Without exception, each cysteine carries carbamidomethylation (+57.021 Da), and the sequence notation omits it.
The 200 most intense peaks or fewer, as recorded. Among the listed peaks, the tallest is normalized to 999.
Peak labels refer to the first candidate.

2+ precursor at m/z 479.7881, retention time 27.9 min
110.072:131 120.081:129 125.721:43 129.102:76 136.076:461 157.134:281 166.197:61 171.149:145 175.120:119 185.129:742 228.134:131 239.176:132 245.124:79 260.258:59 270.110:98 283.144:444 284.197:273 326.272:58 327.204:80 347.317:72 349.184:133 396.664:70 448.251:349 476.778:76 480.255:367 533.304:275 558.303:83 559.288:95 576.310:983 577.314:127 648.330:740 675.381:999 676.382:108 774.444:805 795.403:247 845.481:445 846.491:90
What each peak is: y(1) = 175.120, y(3) = 349.184, y(4) = 448.251, y(5) = 576.310, y(6) = 675.381, y(7) = 774.444, y(8) = 845.481, b(2) = 185.129, b(3) = 284.197, y(2)-NH3 = 245.124, y(5)-H2O = 558.303, y(5)-NH3 = 559.288, a(2) = 157.134, int(VQ) = 228.134, int(VVQ) = 327.204, y(5) M+1 = 577.314, y(6) M+1 = 676.382, y(8) M+1 = 846.491
Call: IAVVQVSSR
Conf.: almost certain
Alternatives: none
Mass error: +1.0 ppm
Bond coverage: 7 of 8
Protein's organism: Homo sapiens
Order taken from the database: none

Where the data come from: The sample analysed here came from Homo sapiens. The fragments were produced by HCD.